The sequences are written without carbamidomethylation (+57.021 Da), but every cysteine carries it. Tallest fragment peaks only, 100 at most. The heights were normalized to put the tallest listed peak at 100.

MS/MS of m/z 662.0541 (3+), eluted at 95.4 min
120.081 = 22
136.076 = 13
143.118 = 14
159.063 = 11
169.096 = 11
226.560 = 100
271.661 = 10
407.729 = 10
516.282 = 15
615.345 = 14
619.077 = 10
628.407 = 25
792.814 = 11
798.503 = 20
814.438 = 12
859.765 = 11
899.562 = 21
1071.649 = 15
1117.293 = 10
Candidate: PASLFVQAVTATGLPVTIAK, fairly confident, 90%
Modified residues: none
Monoisotopic mass: 1983.1405 Da
Error: +0.0 ppm
Share of listed intensity explained: 44%
Bonds covered: 8 of 19
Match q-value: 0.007
Neutral mass: 1983.140 Da
Order not fixed by the main ion series: P1-A2, S3-F5, Q7-A8, T10-A11, G13-L14, P15-K20
Fragment assignments:
immonium F 120.081
b2 169.096
b5 516.282
b6 615.345
y6 628.407
y8 798.503
b8 814.438
y9 899.562
y11 1071.649

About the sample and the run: Enzyme: trypsin. Setup: Orbitrap Exploris 480, HCD.